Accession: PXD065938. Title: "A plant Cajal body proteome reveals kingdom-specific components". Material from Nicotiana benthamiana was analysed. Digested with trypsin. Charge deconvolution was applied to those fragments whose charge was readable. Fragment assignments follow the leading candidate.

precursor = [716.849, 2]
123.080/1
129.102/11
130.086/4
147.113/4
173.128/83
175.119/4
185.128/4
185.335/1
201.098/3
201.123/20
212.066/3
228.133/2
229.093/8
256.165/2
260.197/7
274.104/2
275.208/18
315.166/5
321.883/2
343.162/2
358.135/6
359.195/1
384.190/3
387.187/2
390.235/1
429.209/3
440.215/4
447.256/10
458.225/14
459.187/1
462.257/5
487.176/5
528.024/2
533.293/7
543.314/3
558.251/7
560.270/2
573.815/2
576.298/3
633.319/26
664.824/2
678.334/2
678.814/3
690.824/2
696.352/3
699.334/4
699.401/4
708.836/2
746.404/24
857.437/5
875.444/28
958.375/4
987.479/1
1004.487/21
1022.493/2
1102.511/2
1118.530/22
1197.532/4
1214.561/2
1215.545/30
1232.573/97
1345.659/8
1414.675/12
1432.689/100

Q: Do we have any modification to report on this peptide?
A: No modifications to list.

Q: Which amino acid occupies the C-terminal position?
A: Lysine, symbol K.

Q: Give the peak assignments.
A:
* 147.113 = y1 +K
* 275.208 = y2 +K
* 390.235 = y3 +D
* 447.256 = y4 +G
* 576.298 = y5 +E
* 633.319 = y6 +G
* 746.404 = y7 +L
* 875.444 = y8 +E
* 1004.487 = y9 +E
* 1118.530 = y10 +N
* 1232.573 = y11 +N
* 1345.659 = y12 +I
* 201.123 = b2 +SI
* 315.166 = b3 +N
* 429.209 = b4 +N
* 558.251 = b5 +E
* 129.102 = y1-H2O
* 130.086 = y1-NH3
* 857.437 = y8-H2O
* 1214.561 = y11-H2O
* 1215.545 = y11-NH3
* 664.824 = y12-NH3²⁺
* 173.128 = a2
* 1432.689 = prec
* 201.098 = internal-NN-CO
* 228.133 = internal-IN
* 229.093 = internal-NN
* 358.135 = internal-NNE
* 487.176 = internal-NNEE

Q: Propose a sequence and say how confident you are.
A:
1. SINNEELGEGDKK, probability 0.99